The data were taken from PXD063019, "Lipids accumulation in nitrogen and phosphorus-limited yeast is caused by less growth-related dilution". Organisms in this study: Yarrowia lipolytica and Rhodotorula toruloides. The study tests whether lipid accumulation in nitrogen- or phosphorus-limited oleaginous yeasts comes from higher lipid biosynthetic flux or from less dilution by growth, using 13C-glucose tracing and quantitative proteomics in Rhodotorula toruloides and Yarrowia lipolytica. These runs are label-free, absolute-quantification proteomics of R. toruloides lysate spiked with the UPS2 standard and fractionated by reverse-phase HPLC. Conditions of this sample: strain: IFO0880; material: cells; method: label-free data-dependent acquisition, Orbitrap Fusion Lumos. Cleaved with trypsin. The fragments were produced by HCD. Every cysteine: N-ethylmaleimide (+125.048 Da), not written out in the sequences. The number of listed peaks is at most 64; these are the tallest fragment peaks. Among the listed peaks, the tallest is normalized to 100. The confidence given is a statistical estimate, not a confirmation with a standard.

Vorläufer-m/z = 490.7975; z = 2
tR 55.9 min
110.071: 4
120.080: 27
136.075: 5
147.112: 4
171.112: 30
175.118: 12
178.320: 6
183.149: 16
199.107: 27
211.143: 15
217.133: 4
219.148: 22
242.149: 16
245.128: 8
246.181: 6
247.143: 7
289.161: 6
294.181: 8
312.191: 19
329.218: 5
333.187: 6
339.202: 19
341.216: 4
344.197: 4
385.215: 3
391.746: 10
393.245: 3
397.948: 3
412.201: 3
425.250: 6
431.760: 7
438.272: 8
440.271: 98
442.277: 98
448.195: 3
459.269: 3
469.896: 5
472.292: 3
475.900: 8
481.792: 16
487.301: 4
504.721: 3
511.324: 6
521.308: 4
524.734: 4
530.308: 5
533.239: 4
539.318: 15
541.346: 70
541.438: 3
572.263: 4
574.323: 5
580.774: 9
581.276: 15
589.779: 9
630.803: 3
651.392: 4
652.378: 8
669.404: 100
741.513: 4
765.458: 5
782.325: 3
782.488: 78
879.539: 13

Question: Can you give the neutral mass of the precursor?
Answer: 979.580 Da [(m/z − 1.00728) × 2].

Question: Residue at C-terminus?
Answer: Residue: arginine (R).

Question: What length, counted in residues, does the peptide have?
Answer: The peptide is 9 residues long.

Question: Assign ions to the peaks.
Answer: 175.118 is y1 +R, 442.277 is y4 +PGL, 541.346 is y5 +V, 669.404 is y6 +Q, 782.488 is y7 +L, 391.746 is y7++, 879.539 is y8 +P, 440.271 is y8++, 199.107 is b2 +TP, 312.191 is b3 +L, 539.318 is b5 +QV, 425.250 is y4-NH3, 652.378 is y6-NH3, 765.458 is y7-NH3, 431.760 is y8-NH3++, 294.181 is b3-H2O, 521.308 is b5-H2O, 171.112 is a2, 511.324 is a5, 481.792 is precursor-H2O++, 183.149 is internal PL-CO, 211.143 is internal PL, 242.149 is internal LQ, 339.202 is internal PLQ, 341.216 is internal LQV, 438.272 is internal PLQV

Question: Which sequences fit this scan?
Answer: TPLQVPGLR
Assignment confidence: near certain, 99%

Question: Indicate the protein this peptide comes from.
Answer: Mediator of RNA polymerase II transcription subunit 17 (FGENESH: predicted gene_8.276, A0A0K3CJ87, Rhodotorula toruloides), residues 581 to 589.

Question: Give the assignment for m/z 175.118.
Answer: The identity of the m/z 175.118 peak is y1: the last residue (R), charge 1+.

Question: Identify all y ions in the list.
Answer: y1, y4, y5, y6, y7 and y8.